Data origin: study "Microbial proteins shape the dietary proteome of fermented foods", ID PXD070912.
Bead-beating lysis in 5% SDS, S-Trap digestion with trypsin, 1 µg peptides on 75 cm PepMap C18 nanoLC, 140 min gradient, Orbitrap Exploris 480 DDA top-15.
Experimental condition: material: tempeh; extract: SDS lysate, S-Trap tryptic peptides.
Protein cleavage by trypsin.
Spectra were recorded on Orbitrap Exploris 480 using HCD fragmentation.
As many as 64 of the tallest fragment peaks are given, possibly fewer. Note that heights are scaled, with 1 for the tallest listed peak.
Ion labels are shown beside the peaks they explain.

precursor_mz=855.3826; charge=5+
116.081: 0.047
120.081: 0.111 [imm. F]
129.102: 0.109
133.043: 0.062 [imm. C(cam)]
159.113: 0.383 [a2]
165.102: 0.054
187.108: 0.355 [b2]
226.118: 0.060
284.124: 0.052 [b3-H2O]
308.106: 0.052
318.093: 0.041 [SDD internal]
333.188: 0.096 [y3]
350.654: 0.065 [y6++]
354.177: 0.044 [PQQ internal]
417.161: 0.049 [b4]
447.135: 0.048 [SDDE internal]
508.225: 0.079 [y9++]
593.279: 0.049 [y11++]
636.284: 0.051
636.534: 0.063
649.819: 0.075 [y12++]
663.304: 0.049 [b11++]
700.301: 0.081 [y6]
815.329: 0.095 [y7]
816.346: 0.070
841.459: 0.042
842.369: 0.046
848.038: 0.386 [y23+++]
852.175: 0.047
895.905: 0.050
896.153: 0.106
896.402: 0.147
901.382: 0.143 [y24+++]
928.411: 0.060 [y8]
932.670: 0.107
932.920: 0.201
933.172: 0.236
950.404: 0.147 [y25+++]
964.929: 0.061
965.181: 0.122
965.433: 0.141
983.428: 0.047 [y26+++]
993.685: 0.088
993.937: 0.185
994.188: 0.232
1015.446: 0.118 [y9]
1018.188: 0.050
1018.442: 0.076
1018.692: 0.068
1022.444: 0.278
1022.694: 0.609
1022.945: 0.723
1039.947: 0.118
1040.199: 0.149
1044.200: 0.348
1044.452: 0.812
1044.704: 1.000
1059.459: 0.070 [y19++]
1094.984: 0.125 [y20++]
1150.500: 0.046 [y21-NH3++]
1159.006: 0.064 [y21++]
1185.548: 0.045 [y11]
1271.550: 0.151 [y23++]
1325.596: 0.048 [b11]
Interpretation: VSDDEFNNYKLVFC[Carbamidomethyl]PQQAEDDKC[Carbamidomethyl]GDIGISIDHDDGTR (confidence 0.90)
Modifications: carbamidomethylation on C14 and carbamidomethylation on C23 | Elemental formula: C179H270N50O68S2 | Calculated monoisotopic mass: 4271.8648 Da | Matched intensity: 33% | Bond coverage: 16 of 36 | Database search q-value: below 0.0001 | Order not fixed by the main ion series: V1-S2, E5-L11, P15-Q16, E19-D25, G27-I28, H32-D34, G35-R37